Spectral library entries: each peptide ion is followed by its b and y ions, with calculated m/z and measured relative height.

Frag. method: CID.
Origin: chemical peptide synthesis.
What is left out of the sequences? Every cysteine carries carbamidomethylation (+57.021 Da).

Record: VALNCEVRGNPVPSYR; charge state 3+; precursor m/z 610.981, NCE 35
261.64 30 y4 2+
284.20 30 b3
359.70 70 y6 2+
398.24 30 b4
425.21 10 y3
471.74 50 b8 2+
500.26 30 b9 2+
522.27 999 y4
523.28 529 y9 2+
557.28 500 b10 2+
572.81 120 y10 2+
621.34 30 y5
637.34 120 y11 2+
655.34 350 b12 2+
687.31 20 b6
717.35 280 y12 2+
718.39 410 y6
774.37 629 y13 2+
786.38 40 b7
830.91 659 y14 2+
832.43 140 y7
866.43 160 y15 2+
889.45 40 y8
1113.55 80 b10

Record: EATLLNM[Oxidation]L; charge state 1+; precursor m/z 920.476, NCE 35
279.14 54 y2
393.18 944 y3
415.22 36 b4
506.26 654 y4
528.30 182 b5
619.35 545 y5
642.35 291 b6
720.40 708 y6
789.38 999 b7
791.43 18 y7

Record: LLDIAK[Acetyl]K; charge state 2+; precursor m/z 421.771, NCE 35
147.11 10 y1
227.18 270 b2
317.22 20 y2
342.20 120 b3
365.23 10 y6 2+
388.26 130 y3
455.29 30 b4
501.34 100 y4
526.32 10 b5
616.37 999 y5
696.43 20 b6
729.45 60 y6

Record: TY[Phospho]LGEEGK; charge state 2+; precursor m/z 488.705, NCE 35
147.11 10 y1
204.13 70 y2
316.67 280 y6 2+
333.18 60 y3
345.08 709 b2
438.18 50 y7 2+
458.17 220 b3
462.22 90 y4
515.19 30 b4
519.24 330 y5
632.33 999 y6
644.23 50 b5
773.28 70 b6
830.30 30 b7
875.35 50 y7

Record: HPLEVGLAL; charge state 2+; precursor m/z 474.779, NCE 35
203.14 310 y2
373.24 120 y4
409.23 999 b8 2+
576.31 40 b5
633.34 20 b6
746.42 679 b7
817.46 549 b8

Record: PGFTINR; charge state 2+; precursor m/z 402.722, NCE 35
155.08 529 b2
175.12 180 y1
289.16 200 y2
302.15 350 b3
325.68 60 y5 2+
503.29 979 y4
516.28 40 b5
630.32 20 b6
650.36 899 y5
707.38 999 y6

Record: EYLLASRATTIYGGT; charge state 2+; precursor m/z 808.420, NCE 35
397.17 350 y4
406.20 10 b3
510.26 90 y5
553.80 20 b10 2+
590.32 30 b5
605.82 20 y12 2+
610.34 60 b11 2+
611.30 140 y6
677.35 60 b6
691.87 110 b12 2+
712.35 50 y7
720.38 80 b13 2+
743.90 20 y14 2+
748.89 100 b14 2+
783.39 30 y8
833.45 50 b7
904.49 90 b8
939.49 20 y9
1005.54 290 b9
1026.52 60 y10
1097.56 40 y11
1106.58 240 b10
1210.64 20 y12
1219.67 999 b11
1382.73 120 b12
1439.75 20 b13

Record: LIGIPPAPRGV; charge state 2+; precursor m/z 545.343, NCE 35
227.18 50 b2
284.20 110 b3
347.21 290 y7 2+
397.28 460 b4
428.26 40 y4
486.80 20 b10 2+
596.35 20 y6
662.42 20 b7
693.40 999 y7
863.51 40 y9

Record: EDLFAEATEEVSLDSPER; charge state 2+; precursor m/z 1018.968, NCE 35
358.16 20 b3
401.21 180 y3
488.25 460 y4
505.23 30 b4
516.25 20 y9 2+
576.27 60 b5
580.78 10 y10 2+
603.27 310 y5
631.30 30 y11 2+
705.31 80 b6
716.36 290 y6
731.34 50 y13 2+
766.86 10 y14 2+
776.35 140 b7
803.39 999 y7
840.39 60 y15 2+
877.39 120 b8
896.93 50 y16 2+
902.46 330 y8
954.45 110 y17 2+
1006.44 140 b9
1031.50 280 y9
1135.48 170 b10
1160.54 260 y10
1234.55 500 b11
1261.59 330 y11
1321.58 100 b12
1332.63 340 y12
1434.66 90 b13
1461.67 160 y13
1532.71 170 y14
1549.69 200 b14
1636.72 80 b15
1679.78 20 y15
1792.86 10 y16
1862.82 30 b17

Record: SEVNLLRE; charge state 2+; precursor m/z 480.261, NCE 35
148.06 100 y1
217.08 709 b2
304.16 470 y2
316.15 290 b3
372.22 250 y6 2+
406.73 430 b7 2+
417.25 649 y3
430.19 130 b4
436.75 40 y7 2+
530.33 230 y4
543.28 310 b5
644.37 719 y5
656.36 180 b6
743.44 999 y6
812.46 380 b7